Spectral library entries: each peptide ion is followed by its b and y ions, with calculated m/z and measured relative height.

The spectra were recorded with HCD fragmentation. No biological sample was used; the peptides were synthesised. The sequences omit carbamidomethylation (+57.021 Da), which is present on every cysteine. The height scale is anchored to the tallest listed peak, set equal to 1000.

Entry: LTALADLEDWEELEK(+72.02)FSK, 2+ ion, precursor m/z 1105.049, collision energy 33
147.113;400 <y1>
215.139;457 <b2>
286.176;599 <b3>
381.213;1000 <y3>
581.329;559 <y4>
710.372;563 <y5>
952.499;489 <y7>
1081.541;596 <y8>
1267.620;372 <y9>
1382.647;448 <y10>
1511.690;480 <y11>
1739.801;366 <y13>
1810.838;482 <y14>

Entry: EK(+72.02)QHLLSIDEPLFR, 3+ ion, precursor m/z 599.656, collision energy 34
175.119;421 <y1>
266.666;185 <y4 2+>
298.145;28 <b4 2+>
322.187;131 <y2>
330.166;46 <b2>
354.687;46 <b5 2+>
411.229;20 <b6 2+>
435.271;158 <y3>
454.745;23 <b7 2+>
458.225;74 <b3>
532.324;1000 <y4>
568.801;20 <b9 2+>
595.283;220 <b4>
661.367;384 <y5>
670.372;13 <y11 2+>
708.367;210 <b5>
776.394;606 <y6>
821.452;101 <b6>
834.459;10 <y13 2+>
889.478;111 <y7>
908.484;129 <b7>
976.510;272 <y8>
1089.594;77 <y9>
1136.595;41 <b9>
1202.678;20 <y10>
1265.637;14 <b10>

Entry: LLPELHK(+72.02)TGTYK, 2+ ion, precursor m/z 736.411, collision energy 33
147.113;260 <y1>
227.175;72 <b2>
310.176;408 <y2>
453.271;20 <b4>
453.738;54 <y7 2+>
468.245;29 <y4>
510.280;84 <y8 2+>
569.293;109 <y5>
574.801;39 <y9 2+>
623.327;1000 <y10 2+>
679.869;62 <y11 2+>
703.414;15 <b6>
769.409;179 <y6>
906.468;248 <y7>
1019.552;154 <y8>
1148.595;57 <y9>
1245.647;386 <y10>